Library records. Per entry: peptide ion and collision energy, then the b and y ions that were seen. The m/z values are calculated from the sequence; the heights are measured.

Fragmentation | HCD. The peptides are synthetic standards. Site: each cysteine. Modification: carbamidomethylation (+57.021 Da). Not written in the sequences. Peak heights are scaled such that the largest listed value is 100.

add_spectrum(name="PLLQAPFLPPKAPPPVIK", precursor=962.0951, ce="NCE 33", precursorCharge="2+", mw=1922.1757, mz_values=[147.113, 211.144, 260.197, 324.228, 452.287, 456.318, 522.334, 523.324, 553.371, 620.377, 650.424, 700.937, 721.461, 734.440, 736.455, 767.445, 800.485, 849.556, 857.027, 880.529, 946.608, 1043.661, 1156.745, 1273.767, 1303.814, 1400.866, 1471.904, 1599.962], intensity_values=[5, 44, 8, 26, 33, 9, 10, 38, 27, 3, 100, 5, 12, 3, 2, 7, 3, 2, 2, 12, 6, 65, 3, 6, 2, 30, 5, 2], label=["y1", "b2", "y2", "b3", "b4", "y4", "y10++", "b5", "y5", "b6", "y6", "y13++", "y7", "b14++", "y14++", "b7", "y15++", "y8", "y16++", "b8", "y9", "y10", "y11", "b12", "y12", "y13", "y14", "y15"])

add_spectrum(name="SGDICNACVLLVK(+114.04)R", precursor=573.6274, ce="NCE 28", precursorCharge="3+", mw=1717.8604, mz_values=[145.061, 175.119, 258.666, 260.088, 315.208, 371.750, 373.172, 417.257, 421.285, 501.300, 516.325, 533.202, 536.818, 593.840, 629.409, 647.245, 673.855, 718.282, 730.397, 742.493, 787.911, 816.421, 841.562, 878.313, 977.382, 1001.592, 1072.630, 1090.466, 1186.672], intensity_values=[9, 11, 3, 34, 8, 9, 7, 27, 2, 4, 75, 6, 2, 5, 100, 6, 26, 13, 7, 73, 4, 3, 22, 17, 19, 12, 4, 7, 3], label=["b2", "y1", "y3++", "b3", "y4++", "y5++", "b4", "y2", "y6++", "y7++", "y3", "b5", "y8++", "y9++", "y4", "b6", "y10++", "b7", "y11++", "y5", "y12++", "y13++", "y6", "b8", "b9", "y7", "y8", "b10", "y9"])

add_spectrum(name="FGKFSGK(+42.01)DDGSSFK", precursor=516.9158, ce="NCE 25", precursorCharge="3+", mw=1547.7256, mz_values=[147.113, 205.097, 294.181, 320.650, 333.192, 378.164, 381.213, 397.713, 455.227, 463.217, 468.245, 480.261, 491.727, 512.740, 525.267, 535.243, 541.251, 567.293, 608.778, 624.314, 640.294, 672.825, 701.336, 755.321, 794.420, 909.446, 925.426, 982.448, 1069.480, 1216.548], intensity_values=[4, 5, 3, 2, 5, 3, 4, 18, 24, 11, 5, 5, 5, 14, 24, 3, 2, 6, 4, 6, 29, 20, 100, 65, 6, 2, 1, 2, 2, 2], label=["y1", "b2", "y2", "y6++", "b3", "y7++", "y3", "b7++", "b8++", "y8++", "y4", "b4", "y9++", "b9++", "y5", "y10++", "b10++", "b5", "y11++", "b6", "y6", "y12++", "y13++", "y7", "b7", "b8", "y8", "y9", "y10", "y11"])

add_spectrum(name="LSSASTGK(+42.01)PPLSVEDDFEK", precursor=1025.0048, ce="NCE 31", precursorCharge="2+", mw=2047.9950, mz_values=[147.113, 201.123, 288.155, 359.193, 423.224, 538.251, 638.309, 653.278, 756.383, 774.399, 782.320, 881.389, 968.421, 1081.505, 1178.558, 1275.610, 1445.716, 1502.737, 1603.785, 1690.817], intensity_values=[1, 2, 1, 2, 3, 5, 9, 5, 5, 3, 7, 4, 11, 3, 12, 100, 3, 5, 2, 1], label=["y1", "b2", "b3", "b4", "y3", "y4", "y11++", "y5", "b15++", "b8", "y6", "y7", "y8", "y9", "y10", "y11", "y12", "y13", "y14", "y15"])

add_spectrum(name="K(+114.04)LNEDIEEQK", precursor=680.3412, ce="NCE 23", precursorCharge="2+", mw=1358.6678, mz_values=[147.113, 275.171, 356.229, 404.214, 470.272, 533.257, 543.259, 599.315, 607.288, 646.341, 714.342, 761.368, 827.426, 890.410, 956.468, 1004.453, 1085.511, 1117.537, 1213.570], intensity_values=[15, 27, 56, 19, 18, 25, 1, 13, 3, 23, 18, 19, 19, 19, 19, 100, 22, 11, 13], label=["y1", "y2", "b2", "y3", "b3", "y4", "b8++", "b4", "b9++", "y5", "b5", "y6", "b6", "y7", "b7", "y8", "b8", "y9", "b9"])

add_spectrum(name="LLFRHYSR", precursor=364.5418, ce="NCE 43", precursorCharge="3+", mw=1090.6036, mz_values=[175.119, 227.175, 262.151, 281.640, 359.691, 425.214, 433.225, 489.767, 562.273], intensity_values=[100, 2, 41, 34, 7, 65, 13, 10, 51], label=["y1", "b2", "y2", "y4++", "y5++", "y3", "y6++", "y7++", "y4"])

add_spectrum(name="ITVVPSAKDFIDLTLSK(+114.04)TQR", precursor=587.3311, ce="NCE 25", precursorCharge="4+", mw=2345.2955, mz_values=[175.119, 215.139, 303.178, 367.201, 404.225, 423.743, 474.267, 645.350, 646.363, 678.372, 711.395, 733.395, 745.078, 846.479, 947.527, 967.521], intensity_values=[8, 37, 7, 12, 13, 7, 7, 100, 16, 29, 78, 32, 67, 18, 8, 57], label=["y1", "b2", "y2", "y5++", "y3", "y6++", "y7++", "y16+++", "y4", "y17+++", "y18+++", "y5", "y19+++", "y6", "y7", "y16++"])

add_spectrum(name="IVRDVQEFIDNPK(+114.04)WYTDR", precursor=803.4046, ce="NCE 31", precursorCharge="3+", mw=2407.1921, mz_values=[175.119, 213.160, 290.146, 356.211, 369.261, 391.194, 420.732, 484.288, 494.267, 540.267, 550.809, 554.257, 583.356, 597.289, 608.322, 711.415, 740.336, 834.939, 840.457, 982.474, 987.526, 1079.527, 1100.610, 1193.570, 1215.637, 1308.597, 1329.680, 1421.681], intensity_values=[18, 4, 4, 4, 3, 16, 12, 6, 12, 100, 4, 41, 7, 11, 6, 16, 74, 4, 55, 14, 45, 45, 21, 15, 38, 22, 31, 4], label=["y1", "b2", "y2", "b6++", "b3", "y3", "b7++", "b4", "b8++", "y7++", "b9++", "y4", "b5", "y8++", "b10++", "b6", "y5", "b13++", "b7", "y6", "b8", "y7", "b9", "y8", "b10", "y9", "b11", "y10"])

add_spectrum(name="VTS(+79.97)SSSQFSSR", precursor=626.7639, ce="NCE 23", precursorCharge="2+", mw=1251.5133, mz_values=[175.119, 201.123, 262.151, 349.183, 368.122, 455.154, 496.251, 526.706, 542.186, 577.230, 624.310, 711.342, 757.276, 798.374, 885.406, 904.345, 1052.404, 1153.452], intensity_values=[8, 68, 16, 45, 21, 3, 48, 11, 6, 90, 23, 50, 7, 44, 42, 7, 100, 10], label=["y1", "b2", "y2", "y3", "b3", "b4", "y4", "y9++", "b5", "y10++", "y5", "y6", "b7", "y7", "y8", "b8", "y9", "y10"])

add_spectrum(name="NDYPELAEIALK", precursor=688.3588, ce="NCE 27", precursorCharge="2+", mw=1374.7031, mz_values=[147.113, 230.077, 260.197, 331.234, 393.140, 444.318, 492.292, 573.361, 573.824, 644.398, 757.482, 886.524, 983.577, 1146.641], intensity_values=[3, 32, 2, 3, 38, 3, 26, 3, 18, 7, 5, 7, 100, 12], label=["y1", "b2", "y2", "y3", "b3", "y4", "y9++", "y5", "y10++", "y6", "y7", "y8", "y9", "y10"])

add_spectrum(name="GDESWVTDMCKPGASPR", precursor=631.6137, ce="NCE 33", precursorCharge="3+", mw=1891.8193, mz_values=[173.056, 175.119, 272.172, 292.661, 302.098, 356.709, 359.204, 389.130, 436.724, 487.262, 502.244, 559.758, 575.210, 584.315, 610.282, 659.816, 674.278, 712.410, 752.855, 796.371, 860.893, 872.441, 1003.481, 1118.508, 1219.556, 1318.624], intensity_values=[21, 4, 5, 3, 7, 3, 6, 5, 6, 8, 15, 14, 2, 100, 59, 44, 1, 17, 19, 18, 2, 18, 11, 7, 16, 3], label=["b2", "y1", "y2", "y6++", "b3", "y7++", "y3", "b4", "y8++", "y5", "y9++", "y10++", "b5", "y6", "y11++", "y12++", "b6", "y7", "y13++", "y14++", "y15++", "y8", "y9", "y10", "y11", "y12"])

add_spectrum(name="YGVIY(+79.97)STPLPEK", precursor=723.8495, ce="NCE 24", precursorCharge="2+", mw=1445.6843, mz_values=[147.113, 221.092, 276.155, 320.160, 373.208, 433.245, 486.292, 564.273, 583.345, 613.807, 642.318, 676.274, 684.393, 763.306, 771.425, 864.354, 1014.454, 1074.491, 1127.538, 1226.607, 1283.628, 1300.586], intensity_values=[5, 31, 2, 69, 74, 17, 2, 96, 35, 56, 9, 17, 16, 5, 36, 9, 100, 23, 85, 5, 11, 3], label=["y1", "b2", "y2", "b3", "y3", "b4", "y4", "y9++", "y5", "y10++", "y11++", "b5", "y6", "b6", "y7", "b7", "y8", "b9", "y9", "y10", "y11", "b11"])